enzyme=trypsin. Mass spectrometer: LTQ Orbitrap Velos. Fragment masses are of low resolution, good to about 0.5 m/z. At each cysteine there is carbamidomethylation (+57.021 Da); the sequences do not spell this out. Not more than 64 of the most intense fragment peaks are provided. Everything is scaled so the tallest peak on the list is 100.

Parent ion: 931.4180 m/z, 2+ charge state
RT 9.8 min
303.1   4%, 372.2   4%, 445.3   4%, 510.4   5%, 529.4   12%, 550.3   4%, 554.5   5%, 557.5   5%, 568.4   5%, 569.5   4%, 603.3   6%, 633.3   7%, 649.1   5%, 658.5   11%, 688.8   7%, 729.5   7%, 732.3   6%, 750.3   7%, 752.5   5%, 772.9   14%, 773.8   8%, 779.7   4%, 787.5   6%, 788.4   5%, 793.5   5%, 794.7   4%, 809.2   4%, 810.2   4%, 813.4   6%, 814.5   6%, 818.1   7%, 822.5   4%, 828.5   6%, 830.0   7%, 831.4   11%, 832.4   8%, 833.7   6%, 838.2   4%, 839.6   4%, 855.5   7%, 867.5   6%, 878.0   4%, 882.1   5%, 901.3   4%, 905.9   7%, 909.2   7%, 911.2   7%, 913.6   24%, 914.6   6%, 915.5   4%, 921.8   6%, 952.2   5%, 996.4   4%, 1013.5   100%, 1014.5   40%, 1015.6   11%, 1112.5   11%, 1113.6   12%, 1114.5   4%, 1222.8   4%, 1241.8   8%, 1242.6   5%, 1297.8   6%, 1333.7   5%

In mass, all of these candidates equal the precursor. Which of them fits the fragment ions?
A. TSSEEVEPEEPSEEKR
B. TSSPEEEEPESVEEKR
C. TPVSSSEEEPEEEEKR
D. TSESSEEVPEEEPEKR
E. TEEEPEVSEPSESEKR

D; TSESSEEVPEEEPEKR.

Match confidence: 0.90
Matched peaks:
| m/z | ion |
|---|---|
| 303.1 | y2 |
| 529.4 | y4 |
| 658.5 | y5 |
| 787.5 | y6 |
| 1013.5 | y8 |
| 1112.5 | y9 |
| 1241.8 | y10 |
| 729.5 | y12²⁺ |
| 772.9 | y13²⁺ |
| 750.3 | b7 |
| 1333.7 | b12 |
| 996.4 | y8-NH3 |
| 603.3 | b6-H2O |
| 732.3 | b7-H2O |
| 831.4 | b8-H2O |
| 1014.5 | y8 13C |
| 1242.6 | y10 13C |